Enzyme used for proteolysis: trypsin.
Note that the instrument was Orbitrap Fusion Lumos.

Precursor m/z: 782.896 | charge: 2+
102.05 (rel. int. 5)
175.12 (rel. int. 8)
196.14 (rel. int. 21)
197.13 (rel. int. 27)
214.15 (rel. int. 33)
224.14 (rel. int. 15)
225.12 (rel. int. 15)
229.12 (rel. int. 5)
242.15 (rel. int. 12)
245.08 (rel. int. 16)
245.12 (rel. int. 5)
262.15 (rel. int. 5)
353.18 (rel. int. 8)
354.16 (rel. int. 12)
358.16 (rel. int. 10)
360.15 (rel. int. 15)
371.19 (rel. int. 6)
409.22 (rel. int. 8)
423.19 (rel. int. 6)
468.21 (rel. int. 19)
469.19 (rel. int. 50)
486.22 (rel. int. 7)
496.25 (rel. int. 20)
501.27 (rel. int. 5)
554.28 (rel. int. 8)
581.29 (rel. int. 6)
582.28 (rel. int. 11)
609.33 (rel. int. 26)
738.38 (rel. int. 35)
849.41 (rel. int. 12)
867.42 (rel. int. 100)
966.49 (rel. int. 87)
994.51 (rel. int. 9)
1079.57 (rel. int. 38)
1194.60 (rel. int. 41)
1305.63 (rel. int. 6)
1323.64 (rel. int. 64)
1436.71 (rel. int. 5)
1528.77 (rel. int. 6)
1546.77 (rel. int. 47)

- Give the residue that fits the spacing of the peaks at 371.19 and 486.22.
  The observed gap, 115.03, agrees with the residue mass of aspartate (D), 115.03.

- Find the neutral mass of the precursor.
  Multiplying (m/z − 1.00728) by 2 gives a neutral mass of 1563.777 Da.

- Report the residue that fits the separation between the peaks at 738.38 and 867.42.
  gap=129.04; residue=glutamate (E); residue mass=129.04

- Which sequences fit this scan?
  QLEDLVEELSFSR [high]

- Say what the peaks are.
  175.12 is y(1) | 262.15 is y(2) | 409.22 is y(3) | 496.25 is y(4) | 609.33 is y(5) | 738.38 is y(6) | 867.42 is y(7) | 966.49 is y(8) | 1079.57 is y(9) | 1194.60 is y(10) | 1323.64 is y(11) | 242.15 is b(2) | 371.19 is b(3) | 486.22 is b(4) | 245.12 is y(2)-NH3 | 849.41 is y(7)-H2O | 1305.63 is y(11)-H2O | 224.14 is b(2)-H2O | 225.12 is b(2)-NH3 | 353.18 is b(3)-H2O | 354.16 is b(3)-NH3 | 468.21 is b(4)-H2O | 469.19 is b(4)-NH3 | 581.29 is b(5)-H2O | 582.28 is b(5)-NH3 | 214.15 is a(2) | 229.12 is int. DL | 245.08 is int. ED | 358.16 is int. LED | 102.05 is immonium E

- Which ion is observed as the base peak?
  The ion observed at m/z 867.42 is y(7). It represents the last 7 residues (EELSFSR), charge 1+.

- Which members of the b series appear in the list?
  b2, b3 and b4.

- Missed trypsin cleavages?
  The peptide contains none.

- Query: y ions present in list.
  y1, y2, y3, y4, y5, y6, y7, y8, y9, y10 and y11.